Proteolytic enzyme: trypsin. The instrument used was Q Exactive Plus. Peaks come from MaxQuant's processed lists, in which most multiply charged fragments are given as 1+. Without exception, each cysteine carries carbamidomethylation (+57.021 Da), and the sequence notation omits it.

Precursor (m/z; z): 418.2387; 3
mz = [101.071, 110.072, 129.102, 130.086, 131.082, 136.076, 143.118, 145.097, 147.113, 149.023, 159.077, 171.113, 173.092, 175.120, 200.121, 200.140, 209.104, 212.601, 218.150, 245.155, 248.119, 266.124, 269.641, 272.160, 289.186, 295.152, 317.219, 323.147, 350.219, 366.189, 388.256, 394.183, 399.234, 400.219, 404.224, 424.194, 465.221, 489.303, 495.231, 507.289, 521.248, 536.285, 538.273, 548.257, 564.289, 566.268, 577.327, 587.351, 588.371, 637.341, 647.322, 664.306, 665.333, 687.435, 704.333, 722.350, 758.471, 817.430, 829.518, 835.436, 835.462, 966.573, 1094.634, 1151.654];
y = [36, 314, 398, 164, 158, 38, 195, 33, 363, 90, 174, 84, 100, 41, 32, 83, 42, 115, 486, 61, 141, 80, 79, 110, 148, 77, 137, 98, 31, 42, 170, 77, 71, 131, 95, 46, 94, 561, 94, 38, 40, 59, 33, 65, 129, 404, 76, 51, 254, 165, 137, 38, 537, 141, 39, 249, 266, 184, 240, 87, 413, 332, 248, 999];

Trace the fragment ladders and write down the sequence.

The precursor sits at m/z 418.2387 with charge 3+, so the neutral mass is 1251.694 Da.

y ladder from the C-terminus, baseline water + proton = 19.018:
y1 147.113: +128.095 = K
y2 218.150: +71.037 = A
y3 317.219: +99.069 = V
y4 388.256: +71.037 = A
y5 489.303: +101.047 = T
y6 588.371: +99.068 = V
y7 687.435: +99.064 = V
y8 758.471: +71.036 = A
y9 829.518: +71.047 = A
y10 966.573: +137.055 = H
y? 1094.634: +128.061 = possibly Q, or A + G
y? 1151.654: +57.020 = G
The last y ion falls 101.05 short of MH+, which corresponds to T

b series | from N-terminus | start H+ (1.007):
b2 159.077: +158.070 = possibly A + S, or G + T
b? 424.194: +265.117 = possibly H + Q
b? 495.231: +71.037 = A
b? 566.268: +71.037 = A
b? 665.333: +99.065 = V

So far the sequence reads TG(128.061 Da)HAAVVTAVAK, with masses in place of the unread parts.

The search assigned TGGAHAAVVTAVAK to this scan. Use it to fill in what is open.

Gap 128.061 -> GA (128.059)
Calculated mass 1251.694 Da; observed 1251.694 Da.

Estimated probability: 99%
Peak assignments:
* 110.072 = imm H
* 129.102 = y1-H2O
* 130.086 = y1-NH3
* 131.082 = a2
* 143.118 = AV-CO internal
* 145.097 = TA-CO internal
* 147.113 = y1
* 159.077 = b2
* 171.113 = AV internal
* 173.092 = TA internal
* 200.140 = y2-H2O
* 209.104 = AH internal
* 212.601 = b5++
* 218.150 = y2
* 245.155 = y5++
* 248.119 = b6++
* 266.124 = GAH internal
* 272.160 = VTA internal
* 317.219 = y3
* 323.147 = GGAH internal
* 388.256 = y4
* 424.194 = b5
* 489.303 = y5
* 495.231 = b6
* 538.273 = a7
* 548.257 = b7-H2O
* 566.268 = b7
* 588.371 = y6
* 637.341 = a8
* 647.322 = b8-H2O
* 665.333 = b8
* 687.435 = y7
* 758.471 = y8
* 829.518 = y9
* 966.573 = y10
* 1094.634 = y12
* 1151.654 = y13